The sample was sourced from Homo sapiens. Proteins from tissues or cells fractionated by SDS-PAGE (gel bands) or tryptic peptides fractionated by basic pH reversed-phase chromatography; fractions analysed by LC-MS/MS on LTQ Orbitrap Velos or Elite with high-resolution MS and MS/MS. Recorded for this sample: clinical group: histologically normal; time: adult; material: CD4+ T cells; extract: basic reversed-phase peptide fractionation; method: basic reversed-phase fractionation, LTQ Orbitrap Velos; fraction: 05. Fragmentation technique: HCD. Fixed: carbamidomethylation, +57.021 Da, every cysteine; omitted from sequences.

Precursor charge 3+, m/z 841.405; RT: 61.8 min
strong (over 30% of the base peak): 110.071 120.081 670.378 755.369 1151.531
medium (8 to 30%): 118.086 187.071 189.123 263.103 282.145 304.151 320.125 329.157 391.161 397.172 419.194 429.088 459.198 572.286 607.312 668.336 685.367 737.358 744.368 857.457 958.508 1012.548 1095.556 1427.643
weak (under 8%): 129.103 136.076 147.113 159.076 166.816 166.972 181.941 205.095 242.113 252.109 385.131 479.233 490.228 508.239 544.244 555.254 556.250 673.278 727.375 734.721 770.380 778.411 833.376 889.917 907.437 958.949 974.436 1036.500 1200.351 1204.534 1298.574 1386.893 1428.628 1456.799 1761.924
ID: [+43.0058]-ERPEISPPSDFEHTIHVGFDAV - very high, 99%
Modified residues: carbamylation on the N-terminus; Chemical formula: C112H164N30O37; Bond coverage: 15 of 21; From protein: Serine/threonine-protein kinase PAK 2 (PAK2, Q13177); Protein positions: 70-91; Protein's organism: Homo sapiens; Precursor neutral mass: 2521.193 Da
Ions assigned: [(110.07, "imm H"), (118.09, "y1+"), (120.08, "imm F"), (159.08, "int DA-CO"), (187.07, "int DA"), (189.12, "y2+"), (205.10, "b3-NH3++"), (263.10, "int DF"), (282.15, "int SPP"), (304.15, "y3+"), (320.13, "int GFD"), (329.16, "b2+"), (391.16, "int GFDA"), (397.17, "int PPSD"), (419.19, "int VGFD"), (490.23, "y5-H2O+"), (508.24, "y5+"), (544.24, "int PPSDF"), (555.25, "b4+"), (607.31, "y6+"), (668.34, "b5+"), (673.28, "int PPSDFE"), (727.38, "a6+"), (737.36, "b6-H2O+"), (744.37, "y7+"), (755.37, "b6+"), (833.38, "b14++"), (857.46, "y8+"), (889.92, "b15++"), (958.51, "y9+"), (1036.50, "b9+"), (1095.56, "y10+"), (1151.53, "b10+"), (1427.64, "b12+")]